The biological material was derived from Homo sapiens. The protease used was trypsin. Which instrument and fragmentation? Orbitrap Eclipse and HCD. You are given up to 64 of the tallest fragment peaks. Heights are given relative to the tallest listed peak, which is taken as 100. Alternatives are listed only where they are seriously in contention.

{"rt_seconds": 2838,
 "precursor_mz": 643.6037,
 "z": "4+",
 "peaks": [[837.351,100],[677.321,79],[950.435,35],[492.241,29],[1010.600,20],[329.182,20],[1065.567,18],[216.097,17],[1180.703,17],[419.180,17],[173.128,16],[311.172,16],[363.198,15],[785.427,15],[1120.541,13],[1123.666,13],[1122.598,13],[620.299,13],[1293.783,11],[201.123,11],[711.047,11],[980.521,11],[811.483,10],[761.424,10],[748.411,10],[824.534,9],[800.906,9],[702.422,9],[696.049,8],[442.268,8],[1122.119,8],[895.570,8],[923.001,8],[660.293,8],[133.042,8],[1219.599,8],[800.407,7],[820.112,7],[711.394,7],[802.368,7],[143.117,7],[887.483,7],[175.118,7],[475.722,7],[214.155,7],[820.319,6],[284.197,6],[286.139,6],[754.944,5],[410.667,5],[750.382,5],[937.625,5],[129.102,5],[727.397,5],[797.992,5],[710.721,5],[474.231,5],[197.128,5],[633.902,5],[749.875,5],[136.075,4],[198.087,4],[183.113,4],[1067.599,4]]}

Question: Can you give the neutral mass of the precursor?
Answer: 2570.386 Da, from (m/z − 1.00728) × 4.

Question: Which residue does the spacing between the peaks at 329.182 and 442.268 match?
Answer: gap=113.086; residue=leucine or isoleucine (L/I); residue mass=113.084

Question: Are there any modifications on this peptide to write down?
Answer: Yes. Modification entry: carbamidomethylation on C18.

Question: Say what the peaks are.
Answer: 175.12 (y1), 363.20 (y3), 492.24 (y4), 620.30 (y5), 677.32 (y6), 837.35 (y7), 419.18 (y7²⁺), 950.44 (y8), 475.72 (y8²⁺), 1120.54 (y10), 1219.60 (y11), 887.48 (y16²⁺), 923.00 (y17²⁺), 980.52 (y18²⁺), 1065.57 (y20²⁺), 710.72 (y20³⁺), 1122.12 (y21²⁺), 748.41 (y21³⁺), 820.11 (y23³⁺), 201.12 (b2), 329.18 (b3), 442.27 (b4), 727.40 (b7), 754.94 (b15²⁺), 811.48 (b16²⁺), 474.23 (y4-H2O), 660.29 (y6-NH3), 820.32 (y7-NH3), 410.67 (y7-NH3²⁺), 183.11 (b2-H2O), 311.17 (b3-H2O), 173.13 (a2), 198.09 (int SQ-H2O), 216.10 (int SQ), 284.20 (int LGL), 286.14 (int GLD), 133.04 (C(cam) immonium)

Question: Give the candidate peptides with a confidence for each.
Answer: LSQLGLDAGKIKQVGIIC(cam)GQESTR, very strong, 99%

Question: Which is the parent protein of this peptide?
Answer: TGF-beta-activated kinase 1 and MAP3K7-binding protein 1 (TAB1, Q15750), residues 218 to 241.

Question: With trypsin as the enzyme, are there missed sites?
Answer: 2 altogether: after K10 and K12.

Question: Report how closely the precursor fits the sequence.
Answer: The deviation from the calculated m/z of 643.6035 is +0.3 ppm.